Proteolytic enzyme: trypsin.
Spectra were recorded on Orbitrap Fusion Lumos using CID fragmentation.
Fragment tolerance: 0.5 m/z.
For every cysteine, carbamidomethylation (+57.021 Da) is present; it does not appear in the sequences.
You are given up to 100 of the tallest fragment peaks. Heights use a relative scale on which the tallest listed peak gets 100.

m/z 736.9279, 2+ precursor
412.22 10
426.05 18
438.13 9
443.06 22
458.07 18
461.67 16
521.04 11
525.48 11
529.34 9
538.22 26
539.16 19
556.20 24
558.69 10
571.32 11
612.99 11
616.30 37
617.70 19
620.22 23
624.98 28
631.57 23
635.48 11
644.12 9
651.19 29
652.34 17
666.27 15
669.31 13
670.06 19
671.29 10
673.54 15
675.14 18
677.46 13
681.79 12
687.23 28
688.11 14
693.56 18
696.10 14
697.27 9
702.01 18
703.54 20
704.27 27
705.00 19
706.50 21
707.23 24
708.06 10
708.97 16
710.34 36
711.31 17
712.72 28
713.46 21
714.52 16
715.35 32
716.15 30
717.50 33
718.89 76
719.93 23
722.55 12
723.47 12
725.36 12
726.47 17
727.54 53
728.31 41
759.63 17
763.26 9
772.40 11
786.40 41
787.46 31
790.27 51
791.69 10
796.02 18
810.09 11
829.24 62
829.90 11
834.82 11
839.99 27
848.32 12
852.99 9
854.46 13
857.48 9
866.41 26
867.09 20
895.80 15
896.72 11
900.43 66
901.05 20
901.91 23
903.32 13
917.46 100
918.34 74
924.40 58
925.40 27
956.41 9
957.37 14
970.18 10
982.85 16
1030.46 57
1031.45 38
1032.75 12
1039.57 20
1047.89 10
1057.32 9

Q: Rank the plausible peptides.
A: LGSNAIMAVSLVVAK, very high

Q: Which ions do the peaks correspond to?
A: 917.46 is y9, 918.34 is y9 13C, 1030.46 is y10, 727.54 is p-H2O^2+, 786.40 is y8, 1031.45 is y10 13C, 616.30 is y6, 715.35 is y7, 687.23 is b7, 538.22 is b6-H2O, 556.20 is b6, 443.06 is b5, 426.05 is b5-NH3, 688.11 is b7 13C, 529.34 is y5

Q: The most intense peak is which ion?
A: The peak at m/z 917.46 comes from y9, that is, the last 9 residues (MAVSLVVAK), charge 1+.